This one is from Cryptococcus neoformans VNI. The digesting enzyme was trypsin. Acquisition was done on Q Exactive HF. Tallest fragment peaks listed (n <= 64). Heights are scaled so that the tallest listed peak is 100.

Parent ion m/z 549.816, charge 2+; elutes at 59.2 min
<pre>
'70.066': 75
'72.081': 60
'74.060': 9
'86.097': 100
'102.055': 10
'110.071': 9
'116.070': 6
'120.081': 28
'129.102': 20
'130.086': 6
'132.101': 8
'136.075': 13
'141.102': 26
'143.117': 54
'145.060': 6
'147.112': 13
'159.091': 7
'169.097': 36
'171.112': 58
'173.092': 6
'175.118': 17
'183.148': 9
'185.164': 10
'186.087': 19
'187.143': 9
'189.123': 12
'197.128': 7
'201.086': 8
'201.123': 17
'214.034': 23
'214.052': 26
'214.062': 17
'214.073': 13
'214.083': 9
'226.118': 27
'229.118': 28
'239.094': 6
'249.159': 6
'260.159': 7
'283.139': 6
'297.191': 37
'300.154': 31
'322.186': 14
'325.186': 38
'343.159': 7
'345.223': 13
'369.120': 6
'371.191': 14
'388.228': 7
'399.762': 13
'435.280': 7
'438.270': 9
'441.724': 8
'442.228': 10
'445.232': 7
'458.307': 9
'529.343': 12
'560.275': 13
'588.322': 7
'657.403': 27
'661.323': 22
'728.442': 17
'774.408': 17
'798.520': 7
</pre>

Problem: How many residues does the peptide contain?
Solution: 12 residues in total.

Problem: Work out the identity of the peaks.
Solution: 175.118 is y1 +R | 345.223 is y3 +GL | 458.307 is y4 +I | 529.343 is y5 +A | 657.403 is y7 +GA | 728.442 is y8 +A | 171.112 is b2 +AV | 300.154 is b3 +E | 371.191 is b4 +A | 442.228 is b5 +A | 143.117 is a2 | 72.081 is immonium V | 86.097 is immonium L/I | 102.055 is immonium E

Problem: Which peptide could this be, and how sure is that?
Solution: AVEAAGAAIGLR
Posterior probability: 0.99

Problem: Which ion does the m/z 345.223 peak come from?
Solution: The identity of the m/z 345.223 peak is y3: the last 3 residues (GLR), charge 1+.

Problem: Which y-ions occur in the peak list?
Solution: y1, y3, y4, y5, y7 and y8.